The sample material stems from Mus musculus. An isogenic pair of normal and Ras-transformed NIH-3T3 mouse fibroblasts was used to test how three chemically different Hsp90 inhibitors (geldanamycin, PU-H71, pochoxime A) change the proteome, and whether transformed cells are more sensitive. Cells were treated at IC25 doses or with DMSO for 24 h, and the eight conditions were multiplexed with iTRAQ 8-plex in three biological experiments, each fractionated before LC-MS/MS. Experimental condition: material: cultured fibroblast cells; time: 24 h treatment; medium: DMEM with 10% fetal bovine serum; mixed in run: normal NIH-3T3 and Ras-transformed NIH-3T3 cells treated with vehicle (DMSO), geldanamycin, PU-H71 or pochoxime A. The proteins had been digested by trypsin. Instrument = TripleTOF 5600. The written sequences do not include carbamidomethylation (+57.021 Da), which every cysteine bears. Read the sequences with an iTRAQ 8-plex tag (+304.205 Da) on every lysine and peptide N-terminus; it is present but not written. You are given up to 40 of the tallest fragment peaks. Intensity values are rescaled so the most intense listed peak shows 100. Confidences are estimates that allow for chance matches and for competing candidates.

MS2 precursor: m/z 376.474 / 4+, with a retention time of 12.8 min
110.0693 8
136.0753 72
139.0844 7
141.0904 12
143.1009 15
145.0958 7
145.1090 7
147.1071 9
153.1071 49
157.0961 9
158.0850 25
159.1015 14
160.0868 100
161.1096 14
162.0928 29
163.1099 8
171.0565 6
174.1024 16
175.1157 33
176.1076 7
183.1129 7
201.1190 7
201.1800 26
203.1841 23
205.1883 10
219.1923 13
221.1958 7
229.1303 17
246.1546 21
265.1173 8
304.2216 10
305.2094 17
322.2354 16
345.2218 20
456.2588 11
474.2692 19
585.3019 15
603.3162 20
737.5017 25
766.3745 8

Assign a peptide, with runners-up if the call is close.
KYEEVAR (confidence 99%)

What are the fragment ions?
136.08 [imm. Y]; 175.12 [y1]; 229.13 [y2-NH3]; 246.15 [y2]; 305.21 [cleaved tag]; 345.22 [y3]; 456.26 [y4-H2O]; 474.27 [y4]; 585.30 [y5-H2O]; 603.32 [y5]; 737.50 [b1]; 766.37 [y6]

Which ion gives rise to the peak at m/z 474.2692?
At m/z 474.2692 the ion is y4, which denotes the last 4 residues (EVAR), charge 1+.